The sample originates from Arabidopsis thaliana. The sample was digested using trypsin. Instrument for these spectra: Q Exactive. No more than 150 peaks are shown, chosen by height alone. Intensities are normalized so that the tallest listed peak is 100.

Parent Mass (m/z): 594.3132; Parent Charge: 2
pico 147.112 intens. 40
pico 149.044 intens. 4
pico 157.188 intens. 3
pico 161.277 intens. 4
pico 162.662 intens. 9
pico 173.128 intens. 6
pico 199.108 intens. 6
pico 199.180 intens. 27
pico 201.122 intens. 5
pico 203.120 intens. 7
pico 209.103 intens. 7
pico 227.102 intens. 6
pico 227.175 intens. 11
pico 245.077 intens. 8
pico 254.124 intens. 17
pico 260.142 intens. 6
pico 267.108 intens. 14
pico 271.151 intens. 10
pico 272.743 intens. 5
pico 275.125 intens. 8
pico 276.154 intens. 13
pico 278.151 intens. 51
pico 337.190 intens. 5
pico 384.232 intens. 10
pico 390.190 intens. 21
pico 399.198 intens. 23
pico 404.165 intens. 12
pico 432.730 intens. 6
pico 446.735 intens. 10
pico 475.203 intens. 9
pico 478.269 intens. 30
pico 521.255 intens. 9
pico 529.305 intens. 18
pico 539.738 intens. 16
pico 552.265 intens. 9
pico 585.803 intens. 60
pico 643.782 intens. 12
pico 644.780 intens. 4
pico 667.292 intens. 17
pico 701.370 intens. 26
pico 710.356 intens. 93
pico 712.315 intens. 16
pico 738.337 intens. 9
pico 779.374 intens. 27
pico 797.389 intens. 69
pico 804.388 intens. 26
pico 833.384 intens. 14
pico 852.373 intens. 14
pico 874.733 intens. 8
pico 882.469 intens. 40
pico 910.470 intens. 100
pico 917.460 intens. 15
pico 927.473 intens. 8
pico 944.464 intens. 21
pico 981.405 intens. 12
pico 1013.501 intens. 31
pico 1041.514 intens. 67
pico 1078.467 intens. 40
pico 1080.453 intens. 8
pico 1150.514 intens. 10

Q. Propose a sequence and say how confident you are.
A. NRLPNDSLMK
Assignment confidence: secure

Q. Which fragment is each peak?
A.
147.112	y1
173.128	int SL-CO
201.122	int SL
254.124	b2-NH3
260.142	y2-H2O
271.151	b2
278.151	y2
384.232	b3
390.190	b7-H2O^2
399.198	b7^2
446.735	b8-H2O^2
478.269	y4
521.255	b9^2
585.803	p-NH3^2
710.356	b6
779.374	b7-H2O
797.389	b7
804.388	y7
910.470	b8
917.460	y8
1041.514	b9

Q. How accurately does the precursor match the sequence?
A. Calculation gives m/z 594.3137, hence an error of -0.8 ppm.

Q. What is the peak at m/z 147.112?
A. The peak at m/z 147.112 comes from y1, that is, the last residue (K), charge 1+.